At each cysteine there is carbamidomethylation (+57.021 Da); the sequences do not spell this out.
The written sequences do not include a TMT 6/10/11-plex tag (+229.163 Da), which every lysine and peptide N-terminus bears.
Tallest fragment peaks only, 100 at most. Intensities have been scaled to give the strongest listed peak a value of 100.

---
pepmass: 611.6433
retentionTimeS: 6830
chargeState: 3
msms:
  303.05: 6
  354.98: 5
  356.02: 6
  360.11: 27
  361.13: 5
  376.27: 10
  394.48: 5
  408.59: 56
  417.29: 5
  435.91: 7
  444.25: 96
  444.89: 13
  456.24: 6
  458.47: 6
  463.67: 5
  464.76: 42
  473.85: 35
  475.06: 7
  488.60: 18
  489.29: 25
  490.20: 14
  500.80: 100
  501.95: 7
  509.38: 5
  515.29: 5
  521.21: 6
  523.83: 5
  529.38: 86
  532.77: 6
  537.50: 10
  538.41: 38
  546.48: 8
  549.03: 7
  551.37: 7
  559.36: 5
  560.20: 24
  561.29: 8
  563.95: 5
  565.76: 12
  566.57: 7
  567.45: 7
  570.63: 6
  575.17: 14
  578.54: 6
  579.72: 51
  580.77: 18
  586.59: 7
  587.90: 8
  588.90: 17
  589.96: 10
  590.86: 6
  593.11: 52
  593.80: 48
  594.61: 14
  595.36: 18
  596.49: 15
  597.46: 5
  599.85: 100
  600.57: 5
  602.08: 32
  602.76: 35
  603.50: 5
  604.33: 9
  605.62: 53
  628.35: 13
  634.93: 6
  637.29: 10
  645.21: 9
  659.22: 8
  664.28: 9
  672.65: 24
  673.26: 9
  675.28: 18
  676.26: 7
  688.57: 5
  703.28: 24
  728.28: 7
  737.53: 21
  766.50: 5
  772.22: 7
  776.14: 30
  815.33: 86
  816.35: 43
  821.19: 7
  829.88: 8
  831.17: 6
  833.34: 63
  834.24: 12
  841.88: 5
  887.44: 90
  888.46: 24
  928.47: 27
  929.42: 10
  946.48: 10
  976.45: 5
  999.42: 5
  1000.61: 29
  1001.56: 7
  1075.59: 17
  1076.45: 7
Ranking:
1. TEQDLALGTDAEGQR (prob. 0.99)
Modifications: only the fixed ones
Calculated monoisotopic mass: 1831.9115 Da
Precursor error: -1.9 ppm
Backbone bonds with an ion: 9 of 14
From protein: Syntaxin binding protein 3 (Stxbp3, Q99PV2)
Location: 368-382
Order taken from the database: T1-D4, G13-R15
Peak assignments: y3 at 360.11 | y3 isotope at 361.13 | y8(2+) at 417.29 | y9(2+) at 473.85 | y4 at 489.29 | b7(2+) at 500.80 | y10(2+) at 509.38 | b8(2+) at 529.38 | y5 at 560.20 | y5 isotope at 561.29 | y11(2+) at 565.76 | b9(2+) at 579.72 | precursor-18(3+) at 605.62 | b10-18(2+) at 628.35 | b10(2+) at 637.29 | b11(2+) at 673.26 | y6 at 675.28 | y6 isotope at 676.26 | b4 at 703.28 | b12(2+) at 737.53 | y7 at 776.14 | y8 at 833.34 | y8 isotope at 834.24 | b6 at 887.44 | b6 isotope at 888.46 | y9 at 946.48 | b7 at 1000.61 | b7 isotope at 1001.56

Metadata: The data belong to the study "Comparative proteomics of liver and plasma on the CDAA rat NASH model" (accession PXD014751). The sample was taken from Rattus norvegicus. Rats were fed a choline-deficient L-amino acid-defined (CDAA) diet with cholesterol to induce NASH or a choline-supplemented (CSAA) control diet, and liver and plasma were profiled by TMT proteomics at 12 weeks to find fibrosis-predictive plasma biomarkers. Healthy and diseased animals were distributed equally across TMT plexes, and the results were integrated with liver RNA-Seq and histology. Protease used: trypsin. Fragmentation: CID; instrument: Orbitrap Fusion Lumos. Fragment tolerance: 0.5 m/z.